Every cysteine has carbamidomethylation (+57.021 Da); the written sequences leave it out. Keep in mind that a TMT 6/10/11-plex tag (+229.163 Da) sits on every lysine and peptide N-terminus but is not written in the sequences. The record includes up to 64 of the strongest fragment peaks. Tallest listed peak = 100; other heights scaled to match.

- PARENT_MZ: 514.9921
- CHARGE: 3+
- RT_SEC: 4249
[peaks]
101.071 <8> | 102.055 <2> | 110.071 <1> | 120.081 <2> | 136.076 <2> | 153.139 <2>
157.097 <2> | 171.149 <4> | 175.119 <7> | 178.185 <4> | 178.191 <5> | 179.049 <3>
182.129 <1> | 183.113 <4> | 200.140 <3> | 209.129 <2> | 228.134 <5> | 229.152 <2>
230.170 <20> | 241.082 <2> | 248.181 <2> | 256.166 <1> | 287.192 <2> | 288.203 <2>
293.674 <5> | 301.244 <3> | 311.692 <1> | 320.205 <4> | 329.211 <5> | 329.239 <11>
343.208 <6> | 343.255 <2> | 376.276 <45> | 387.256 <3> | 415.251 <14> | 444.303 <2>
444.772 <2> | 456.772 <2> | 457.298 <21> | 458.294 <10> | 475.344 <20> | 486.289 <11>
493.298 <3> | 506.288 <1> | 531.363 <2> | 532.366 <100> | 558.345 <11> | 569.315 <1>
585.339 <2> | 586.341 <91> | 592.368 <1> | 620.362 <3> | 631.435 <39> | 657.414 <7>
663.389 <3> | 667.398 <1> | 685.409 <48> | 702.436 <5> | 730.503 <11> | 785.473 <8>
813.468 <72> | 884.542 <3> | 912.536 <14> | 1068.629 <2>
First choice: VQEVQVVGVK (confidence 99%)
Modifications: only the fixed ones; Elemental formula: C64[13C]8H125N15[15N]2O19; Theoretical neutral mass: 1541.9547 Da; Error: -0.1 ppm; Matched intensity: 80%; Bond coverage: 9 of 9; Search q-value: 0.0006; Organism: Homo sapiens
Peak labels: 101.07 (immonium Q), 102.06 (immonium E), 157.10 (internal VG), 200.14 (internal VQ-CO), 228.13 (internal VQ), 230.17 (intact tag), 256.17 (internal VVG), 301.24 (a_1), 329.24 (b_1), 376.28 (y_1), 457.30 (b_2), 475.34 (y_2), 532.37 (y_3), 558.35 (a_3), 569.32 (b_3-NH3), 586.34 (b_3), 631.44 (y_4), 657.41 (a_4), 667.40 (b_4-H2O), 685.41 (b_4), 730.50 (y_5), 785.47 (a_5), 813.47 (b_5), 884.54 (a_6), 912.54 (b_6), 1068.63 (b_8)

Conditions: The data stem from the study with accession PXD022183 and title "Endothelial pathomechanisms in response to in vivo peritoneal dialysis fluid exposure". Species sampled: Homo sapiens. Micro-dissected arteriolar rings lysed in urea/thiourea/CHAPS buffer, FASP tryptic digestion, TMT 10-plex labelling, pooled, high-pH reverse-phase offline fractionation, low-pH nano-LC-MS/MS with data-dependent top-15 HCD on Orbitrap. Digestion was done with trypsin. MS2 spectra: HCD, acquired on Q Exactive.